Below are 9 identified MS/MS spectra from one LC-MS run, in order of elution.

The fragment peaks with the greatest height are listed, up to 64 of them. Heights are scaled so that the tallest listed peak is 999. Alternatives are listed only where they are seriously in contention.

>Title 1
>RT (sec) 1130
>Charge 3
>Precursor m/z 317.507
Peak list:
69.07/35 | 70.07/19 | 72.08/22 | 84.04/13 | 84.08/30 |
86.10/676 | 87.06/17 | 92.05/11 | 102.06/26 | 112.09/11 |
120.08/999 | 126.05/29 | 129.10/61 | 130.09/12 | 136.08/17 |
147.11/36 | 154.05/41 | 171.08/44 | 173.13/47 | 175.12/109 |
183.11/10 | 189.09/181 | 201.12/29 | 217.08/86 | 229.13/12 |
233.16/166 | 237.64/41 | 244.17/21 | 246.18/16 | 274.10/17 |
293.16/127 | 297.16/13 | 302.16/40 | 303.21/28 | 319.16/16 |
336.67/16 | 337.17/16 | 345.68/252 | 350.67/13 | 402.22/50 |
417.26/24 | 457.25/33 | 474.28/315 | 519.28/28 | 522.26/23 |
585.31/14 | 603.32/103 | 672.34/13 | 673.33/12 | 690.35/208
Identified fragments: 120.08 [immonium F]; 86.10 [immonium L/I]; 474.28 [y4]; 345.68 [y6(2+)]; 690.35 [y6]; 189.09 [internal SE-CO]; 233.16 [a2]; 293.16 [y5-H2O(2+)]; 175.12 [y1]; 603.32 [y5]; 217.08 [internal SE]; 402.22 [y7(2+)]; 173.13 [internal IS-CO]; 237.64 [y4(2+)]; 302.16 [y5(2+)]; 457.25 [y4-NH3]; 84.08 [immonium K-NH3]; 201.12 [internal IS]; 303.21 [y2]; 102.06 [immonium E]; 417.26 [y3]; 87.06 [immonium N]; 274.10 [internal SEG]; 336.67 [y6-H2O(2+)]; 585.31 [y5-H2O]; 672.34 [y6-H2O]; 84.04 [immonium E-H2O]; 673.33 [y6-NH3]; 229.13 [y4-NH3(2+)]; 112.09 [immonium R-NH3]; 183.11 [internal IS-H2O]
ID: FISEGNKR 99%
Bonds covered: 7 of 7; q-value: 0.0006; Stretches of unproven order: none

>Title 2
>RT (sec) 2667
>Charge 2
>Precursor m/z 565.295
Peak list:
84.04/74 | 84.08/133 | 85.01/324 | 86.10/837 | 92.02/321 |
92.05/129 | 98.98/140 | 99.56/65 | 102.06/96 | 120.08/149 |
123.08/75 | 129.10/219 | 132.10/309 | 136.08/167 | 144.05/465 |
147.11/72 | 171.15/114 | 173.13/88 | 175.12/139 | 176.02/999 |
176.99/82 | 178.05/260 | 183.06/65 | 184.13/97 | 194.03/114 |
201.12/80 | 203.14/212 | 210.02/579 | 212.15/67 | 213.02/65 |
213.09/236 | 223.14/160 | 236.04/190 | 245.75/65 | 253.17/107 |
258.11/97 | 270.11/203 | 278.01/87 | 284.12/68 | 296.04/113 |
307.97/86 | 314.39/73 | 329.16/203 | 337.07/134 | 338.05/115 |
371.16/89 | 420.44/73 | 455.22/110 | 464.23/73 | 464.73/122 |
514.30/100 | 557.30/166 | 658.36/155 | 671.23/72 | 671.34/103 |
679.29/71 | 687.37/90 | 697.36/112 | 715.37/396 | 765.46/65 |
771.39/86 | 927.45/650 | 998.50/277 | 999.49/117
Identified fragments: 86.10 [immonium L/I]; 927.45 [b9]; 715.37 [b7]; 132.10 [y1]; 998.50 [b10]; 203.14 [y2]; 270.11 [internal GPD]; 557.30 [b5]; 658.36 [b6]; 999.49 [y10-NH3]; 697.36 [b7-H2O]; 455.22 [b9-H2O(2+)]; 253.17 [b2-NH3]; 102.06 [immonium E]; 371.16 [internal TGPD]; 84.04 [immonium E-H2O]; 464.23 [b9(2+)]; 284.12 [internal PDA]
ID: IRTGETGPDAI 99%
Bonds covered: 5 of 10; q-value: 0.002; Stretches of unproven order: I1-E5, P8-D9

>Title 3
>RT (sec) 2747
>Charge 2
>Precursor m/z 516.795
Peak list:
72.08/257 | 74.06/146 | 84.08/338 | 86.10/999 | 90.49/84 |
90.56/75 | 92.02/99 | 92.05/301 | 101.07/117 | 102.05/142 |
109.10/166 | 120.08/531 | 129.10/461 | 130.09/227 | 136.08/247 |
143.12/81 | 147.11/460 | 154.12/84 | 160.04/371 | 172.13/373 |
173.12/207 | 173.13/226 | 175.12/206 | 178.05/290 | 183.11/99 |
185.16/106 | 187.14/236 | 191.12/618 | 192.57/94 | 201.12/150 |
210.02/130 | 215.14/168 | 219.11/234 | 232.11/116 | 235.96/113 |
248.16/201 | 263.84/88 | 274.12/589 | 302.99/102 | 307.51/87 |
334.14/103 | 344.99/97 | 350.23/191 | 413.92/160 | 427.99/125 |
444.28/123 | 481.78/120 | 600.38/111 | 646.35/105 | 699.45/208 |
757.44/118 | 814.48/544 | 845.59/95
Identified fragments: 191.12 [a2]; 814.48 [y7]; 120.08 [immonium F]; 129.10 [y1-H2O]; 147.11 [y1]; 84.08 [immonium K-NH3]; 72.08 [immonium V]; 219.11 [b2]; 130.09 [y1-NH3]; 699.45 [y6]; 248.16 [y2]; 350.23 [y6(2+)]; 74.06 [immonium T]; 444.28 [y4]; 600.38 [y5]; 334.14 [b3]
ID: AFDVRPVTK 99%
Bonds covered: 6 of 8; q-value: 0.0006; Stretches of unproven order: A1-F2, P6-V7

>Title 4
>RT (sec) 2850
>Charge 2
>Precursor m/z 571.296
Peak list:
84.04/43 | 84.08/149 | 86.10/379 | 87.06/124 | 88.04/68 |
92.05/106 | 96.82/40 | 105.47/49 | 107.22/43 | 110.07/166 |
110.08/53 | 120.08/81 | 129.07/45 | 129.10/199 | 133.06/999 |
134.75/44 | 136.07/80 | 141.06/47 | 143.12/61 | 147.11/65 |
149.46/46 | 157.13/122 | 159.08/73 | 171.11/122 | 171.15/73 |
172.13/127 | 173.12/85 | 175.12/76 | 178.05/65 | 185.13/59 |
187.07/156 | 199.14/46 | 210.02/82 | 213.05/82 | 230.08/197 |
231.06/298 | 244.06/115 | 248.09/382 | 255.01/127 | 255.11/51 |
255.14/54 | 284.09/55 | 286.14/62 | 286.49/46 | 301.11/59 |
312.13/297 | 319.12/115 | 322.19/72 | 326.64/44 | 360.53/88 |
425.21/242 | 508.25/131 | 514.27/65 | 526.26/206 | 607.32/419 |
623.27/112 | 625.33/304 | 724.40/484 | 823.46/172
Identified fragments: 133.06 [y1]; 724.40 [b7]; 607.32 [b6-H2O]; 248.09 [y2]; 86.10 [immonium L/I]; 625.33 [b6]; 231.06 [y2-NH3]; 312.13 [b3]; 425.21 [b4]; 526.26 [b5]; 230.08 [y2-H2O]; 823.46 [b8]; 110.07 [immonium H]; 187.07 [internal AD]; 508.25 [b5-H2O]; 87.06 [immonium N]; 171.11 [internal VA]; 319.12 [y3]; 159.08 [internal AD-CO]; 171.15 [internal VV-CO]; 88.04 [immonium D]; 286.14 [internal VAD]; 143.12 [internal VA-CO]; 301.11 [y3-H2O]; 199.14 [internal VV]
ID: SSHITVVVADN 99%
Bonds covered: 8 of 10; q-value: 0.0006; Stretches of unproven order: S1-H3

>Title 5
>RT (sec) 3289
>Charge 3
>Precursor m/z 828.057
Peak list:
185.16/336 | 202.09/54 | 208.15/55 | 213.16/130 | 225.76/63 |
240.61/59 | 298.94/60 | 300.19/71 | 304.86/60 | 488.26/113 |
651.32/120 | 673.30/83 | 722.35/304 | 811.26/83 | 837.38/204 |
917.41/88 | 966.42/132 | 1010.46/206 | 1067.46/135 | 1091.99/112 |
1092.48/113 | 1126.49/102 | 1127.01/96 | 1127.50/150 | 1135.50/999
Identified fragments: 1135.50 [y21(2+)]; 185.16 [a2]; 722.35 [y6]; 1010.46 [y19(2+)]; 837.38 [y7]; 966.42 [y8]; 213.16 [b2]; 651.32 [y5]; 488.26 [y4]; 1091.99 [y20(2+)]; 1126.49 [y21-H2O(2+)]; 300.19 [b3]
ID: VISYGEERPAAAGTNEDAYAQNR 90%
Bonds covered: 8 of 22; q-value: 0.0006; Stretches of unproven order: V1-I2, G5-N15, A20-R23

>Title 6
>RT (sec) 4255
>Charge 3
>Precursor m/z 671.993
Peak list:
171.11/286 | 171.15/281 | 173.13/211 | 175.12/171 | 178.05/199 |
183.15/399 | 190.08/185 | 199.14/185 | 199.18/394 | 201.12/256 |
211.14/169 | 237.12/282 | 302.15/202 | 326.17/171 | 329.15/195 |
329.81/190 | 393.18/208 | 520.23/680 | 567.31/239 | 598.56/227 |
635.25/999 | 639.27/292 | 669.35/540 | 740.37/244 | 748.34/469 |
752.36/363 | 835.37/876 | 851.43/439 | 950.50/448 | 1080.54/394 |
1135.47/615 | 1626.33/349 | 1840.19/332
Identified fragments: 635.25 [y5]; 835.37 [y7]; 520.23 [y4]; 1135.47 [y11]; 669.35 [b7]; 748.34 [y6]; 183.15 [internal PI-CO]; 171.11 [internal GI]; 171.15 [a2]; 201.12 [internal SL]; 173.13 [internal SL-CO]; 199.14 [b2]; 175.12 [y1]; 326.17 [internal PID]; 211.14 [internal PI]
ID: VVDGIGQPIDGGASLDNC[Carbamidomethyl]AR 90%
Bonds covered: 8 of 19; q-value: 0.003; Stretches of unproven order: D3-Q7, P8-I9, D10-A13, N17-A19
Probable second peptide in the scan: TYQVVLGEYDR, 2+, precursor 671.84. Ions: 393.18 [b3]; 639.27 [y5]; 752.36 [y6]; 851.43 [y7]

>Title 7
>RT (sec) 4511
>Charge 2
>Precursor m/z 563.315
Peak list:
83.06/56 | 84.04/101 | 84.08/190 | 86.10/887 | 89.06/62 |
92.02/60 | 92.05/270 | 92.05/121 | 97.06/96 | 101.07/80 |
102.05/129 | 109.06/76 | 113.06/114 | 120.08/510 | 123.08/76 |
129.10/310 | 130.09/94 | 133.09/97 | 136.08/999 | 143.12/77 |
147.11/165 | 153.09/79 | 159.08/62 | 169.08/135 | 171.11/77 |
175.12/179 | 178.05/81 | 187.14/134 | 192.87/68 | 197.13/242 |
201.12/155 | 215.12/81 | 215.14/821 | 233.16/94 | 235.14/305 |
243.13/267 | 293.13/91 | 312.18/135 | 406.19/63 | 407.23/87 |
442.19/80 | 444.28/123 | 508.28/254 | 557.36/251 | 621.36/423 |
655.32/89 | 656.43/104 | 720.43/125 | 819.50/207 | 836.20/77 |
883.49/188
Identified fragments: 136.08 [immonium Y]; 86.10 [immonium L/I]; 215.14 [a2]; 621.36 [y5]; 129.10 [y1-H2O]; 243.13 [b2]; 508.28 [y4]; 557.36 [y5-CH4SO]; 819.50 [y7-CH4SO]; 84.08 [immonium K-NH3]; 883.49 [y7]; 147.11 [y1]; 102.05 [a1]; 720.43 [y6]; 444.28 [y4-CH4SO]; 656.43 [y6-CH4SO]; 84.04 [immonium E-H2O]; 130.09 [y1-NH3]; 407.23 [y3]; 406.19 [b3]
ID: EIYVITM[Oxidation]IK 99%
Bonds covered: 6 of 8; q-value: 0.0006; Stretches of unproven order: E1-I2, M7-I8

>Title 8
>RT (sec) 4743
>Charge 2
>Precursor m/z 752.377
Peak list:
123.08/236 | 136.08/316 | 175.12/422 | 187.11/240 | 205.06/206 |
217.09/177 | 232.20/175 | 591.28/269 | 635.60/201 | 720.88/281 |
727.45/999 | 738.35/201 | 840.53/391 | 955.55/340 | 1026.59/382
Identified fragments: 727.45 [y6]; 175.12 [y1]; 840.53 [y7]; 1026.59 [y9]; 955.55 [y8]; 205.06 [b2]
ID: M[Oxidation]GGDTADIPLLTQR 90%
Bonds covered: 6 of 13; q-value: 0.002; Stretches of unproven order: M1-G2, G3-T5, P9-Q13

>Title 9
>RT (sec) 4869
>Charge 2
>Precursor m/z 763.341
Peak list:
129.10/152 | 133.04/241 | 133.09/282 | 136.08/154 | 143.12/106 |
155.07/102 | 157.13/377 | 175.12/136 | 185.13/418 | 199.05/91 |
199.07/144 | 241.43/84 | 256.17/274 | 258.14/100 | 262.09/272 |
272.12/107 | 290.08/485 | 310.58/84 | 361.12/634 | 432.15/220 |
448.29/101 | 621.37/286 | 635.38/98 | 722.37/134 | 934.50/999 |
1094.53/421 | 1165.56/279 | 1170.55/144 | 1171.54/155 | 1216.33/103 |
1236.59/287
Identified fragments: 934.50 [y8]; 361.12 [b3]; 290.08 [b2]; 1094.53 [y9]; 1236.59 [y11]; 621.37 [y5]; 1165.56 [y10]; 262.09 [a2]; 133.04 [a1]; 432.15 [b4]; 175.12 [y1]; 272.12 [internal EAA]
ID: C[Carbamidomethyl]EAAC[Carbamidomethyl]PTDFLSVR 99%
Bonds covered: 6 of 12; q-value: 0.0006; Stretches of unproven order: C1-E2, P6-D8, F9-V12

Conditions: Recorded for this sample: organism: bacterioplankton community (unclassified bacteria); material: seawater, 0.2-3 µm filter fraction (free-living bacteria); setting: coastal North Sea, 1 m depth, spring phytoplankton bloom; time: sampling day 7; time of day: 9 pm (late); fraction: gel slice 20. Digestion enzyme: trypsin. Instrument: Q Exactive, HCD.